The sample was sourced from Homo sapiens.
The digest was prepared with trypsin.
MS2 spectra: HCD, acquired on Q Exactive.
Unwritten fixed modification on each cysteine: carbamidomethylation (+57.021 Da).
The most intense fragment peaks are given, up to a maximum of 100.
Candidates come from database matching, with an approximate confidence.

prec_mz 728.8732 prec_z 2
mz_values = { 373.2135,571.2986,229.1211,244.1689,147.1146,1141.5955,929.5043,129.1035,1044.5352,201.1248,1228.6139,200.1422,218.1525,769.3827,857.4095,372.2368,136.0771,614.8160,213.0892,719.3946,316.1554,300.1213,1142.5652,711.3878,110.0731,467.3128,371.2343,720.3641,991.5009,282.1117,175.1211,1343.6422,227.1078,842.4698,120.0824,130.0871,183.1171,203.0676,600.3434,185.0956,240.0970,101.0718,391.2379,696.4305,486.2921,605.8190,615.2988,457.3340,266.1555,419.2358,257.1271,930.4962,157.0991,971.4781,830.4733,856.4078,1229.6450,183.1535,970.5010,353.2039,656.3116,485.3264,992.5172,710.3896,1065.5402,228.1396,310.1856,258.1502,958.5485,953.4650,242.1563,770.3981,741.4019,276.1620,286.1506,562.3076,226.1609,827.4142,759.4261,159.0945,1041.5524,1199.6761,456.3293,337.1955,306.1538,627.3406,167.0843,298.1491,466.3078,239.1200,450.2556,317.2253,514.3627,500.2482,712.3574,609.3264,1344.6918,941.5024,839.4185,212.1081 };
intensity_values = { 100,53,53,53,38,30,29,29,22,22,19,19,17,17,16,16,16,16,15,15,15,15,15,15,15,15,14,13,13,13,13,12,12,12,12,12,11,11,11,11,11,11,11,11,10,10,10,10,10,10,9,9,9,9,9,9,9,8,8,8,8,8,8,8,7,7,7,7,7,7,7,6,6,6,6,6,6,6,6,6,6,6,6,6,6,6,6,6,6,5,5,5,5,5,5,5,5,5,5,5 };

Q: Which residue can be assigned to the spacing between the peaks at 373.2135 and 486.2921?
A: The separation is 113.0786, consistent with leucine or isoleucine (L/I) at residue mass 113.0841.

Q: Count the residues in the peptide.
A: A total of 13 residues.

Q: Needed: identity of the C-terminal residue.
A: Lysine, i.e. K.

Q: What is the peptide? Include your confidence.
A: IDSPDSLENIPEK
How sure: very high, 99%

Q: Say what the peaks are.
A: 147.11 = y(1) +K | 276.16 = y(2) +E | 373.21 = y(3) +P | 486.29 = y(4) +I | 600.34 = y(5) +N | 842.47 = y(7) +LE | 929.50 = y(8) +S | 1044.54 = y(9) +D | 1141.60 = y(10) +P | 571.30 = y(10)++ | 1228.61 = y(11) +S | 614.82 = y(11)++ | 1343.64 = y(12) +D | 229.12 = b(2) +ID | 316.16 = b(3) +S | 857.41 = b(8) | 129.10 = y(1)-H2O | 130.09 = y(1)-NH3 | 258.15 = y(2)-H2O | 712.36 = y(6)-NH3 | 298.15 = b(3)-H2O | 201.12 = a(2) | 720.36 = parent-NH3++ | 282.11 = int. DSP-H2O | 300.12 = int. DSP